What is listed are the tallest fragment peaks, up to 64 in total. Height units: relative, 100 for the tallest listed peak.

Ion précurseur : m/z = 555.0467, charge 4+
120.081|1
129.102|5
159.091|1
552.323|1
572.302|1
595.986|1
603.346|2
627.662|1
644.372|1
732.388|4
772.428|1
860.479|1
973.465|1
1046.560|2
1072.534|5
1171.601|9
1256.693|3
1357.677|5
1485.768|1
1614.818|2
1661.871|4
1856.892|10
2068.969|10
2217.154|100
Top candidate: RRTEDDSLVVWKEVDLTR (0.90)
Calculated monoisotopic mass: 2216.1549 Da
Error: +1.2 ppm
Protein: Serine/threonine-protein kinase Nek9 (NEK9, F1MM88)
Order not shown by the fragments: R1-L8, V14-R18
Peak labels: 159.091 [imm(W)], 603.346 [y5], 732.388 [y6], 860.479 [y7], 973.465 [b8], 1046.560 [y8], 1072.534 [b9], 1171.601 [b10], 1357.677 [b11], 1485.768 [b12], 1614.818 [b13], 2217.154 [parent]

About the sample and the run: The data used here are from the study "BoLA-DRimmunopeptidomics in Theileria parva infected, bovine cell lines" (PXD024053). organism=Bos taurus. The spectra come from peptides that were not subjected to protease digestion.